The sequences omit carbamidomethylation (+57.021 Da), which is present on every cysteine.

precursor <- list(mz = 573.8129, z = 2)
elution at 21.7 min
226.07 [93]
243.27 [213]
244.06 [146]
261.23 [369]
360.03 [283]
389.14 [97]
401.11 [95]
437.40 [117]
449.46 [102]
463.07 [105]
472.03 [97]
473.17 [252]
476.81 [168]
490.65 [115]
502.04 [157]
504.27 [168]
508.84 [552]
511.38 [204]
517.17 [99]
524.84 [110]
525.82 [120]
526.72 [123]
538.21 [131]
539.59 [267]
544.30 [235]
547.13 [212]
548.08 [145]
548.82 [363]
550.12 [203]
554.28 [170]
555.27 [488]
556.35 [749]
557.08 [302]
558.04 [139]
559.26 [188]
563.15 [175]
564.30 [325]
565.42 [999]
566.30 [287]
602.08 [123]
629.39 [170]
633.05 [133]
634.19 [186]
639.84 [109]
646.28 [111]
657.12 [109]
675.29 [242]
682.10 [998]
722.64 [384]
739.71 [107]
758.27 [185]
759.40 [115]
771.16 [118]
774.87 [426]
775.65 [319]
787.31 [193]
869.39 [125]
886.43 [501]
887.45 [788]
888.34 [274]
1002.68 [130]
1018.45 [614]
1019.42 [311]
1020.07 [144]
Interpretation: KMEEGVIVNK [0.99]
Formula: C49H87N13O16S | Share of listed intensity explained: 27% | Neutral mass: 1145.611 Da
Annotated peaks: y2 261.23; y3 360.03; b3 389.14; y4 473.17; y6 629.39; y7 758.27; y7 isotope 759.40; b7 787.31; b8-NH3 or y8-H2O 869.39; b8 886.43; y8 887.45; y8 isotope 888.34; y9 1018.45; y9 isotope 1019.42

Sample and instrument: Protease for the digest: trypsin. The experiment used CID for fragmentation. Fragment tolerance: 0.5 m/z.